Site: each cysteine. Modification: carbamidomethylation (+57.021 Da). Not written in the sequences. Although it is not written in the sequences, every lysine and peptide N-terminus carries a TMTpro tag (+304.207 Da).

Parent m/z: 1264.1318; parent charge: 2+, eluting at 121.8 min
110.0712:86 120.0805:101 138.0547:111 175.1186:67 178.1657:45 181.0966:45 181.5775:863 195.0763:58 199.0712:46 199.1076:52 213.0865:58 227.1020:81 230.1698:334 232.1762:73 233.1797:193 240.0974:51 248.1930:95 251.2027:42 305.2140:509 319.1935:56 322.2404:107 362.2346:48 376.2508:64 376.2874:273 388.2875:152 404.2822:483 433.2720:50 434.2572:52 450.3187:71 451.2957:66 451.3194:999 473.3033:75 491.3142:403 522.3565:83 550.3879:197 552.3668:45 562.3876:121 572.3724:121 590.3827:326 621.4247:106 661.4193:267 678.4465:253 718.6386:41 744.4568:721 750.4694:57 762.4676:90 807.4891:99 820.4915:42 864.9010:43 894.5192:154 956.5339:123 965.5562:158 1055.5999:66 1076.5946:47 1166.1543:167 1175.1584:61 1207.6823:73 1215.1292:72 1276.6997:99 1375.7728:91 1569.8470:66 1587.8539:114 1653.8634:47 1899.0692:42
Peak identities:
y_1 +K 451.3194
y_2 +V 550.3879
y_3 +A 621.4247
y_4 +G 678.4465
y_5 +E 807.4891
y_6 +S 894.5192
y_7 +A 965.5562
y_9 +LE 1207.6823
b_1 +V 404.2822
b_2 +S 491.3142
b_3 +V 590.3827
b_4 +A 661.4193
y_8-H2O 1076.5946
y_10-H3PO4 1276.6997
y_11-H3PO4 1375.7728
y_13-H3PO4 1587.8539
b_2-H2O 473.3033
b_3-H2O 572.3724
b_5-H3PO4 744.4568
b_7-H3PO4 956.5339
b_8-H3PO4 1055.5999
a_1 376.2874
a_3 562.3876
internal PD 213.0865
intact tag 305.2140
Best match: VSVAT[Phospho]PDVS[Phospho]LEASEGAVK, probability 99%
Calculated monoisotopic mass: 2526.2517 Da; Explained intensity: 61%; Cleavages seen: 12 of 17; Source protein: AHNAK nucleoprotein (Ahnak, E9Q616); Residues: 5165-5182

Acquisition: Species sampled: Mus musculus. The study asks how the Parkinson's disease-linked LRRK2 G2019S variant, and a kinase-dead D1994A mutant, change LRRK2 substrate phosphorylation in mouse bone marrow-derived macrophages after lysosomal damage. Wild-type and mutant macrophages, untreated or treated with LLOMe, were compared by TMTpro 16-plex proteomics and phosphoproteomics with four replicates per condition. Conditions of this sample: material: bone marrow-derived macrophages. The proteins underwent trypsin digestion. Instrument and fragmentation method: Orbitrap Eclipse, HCD.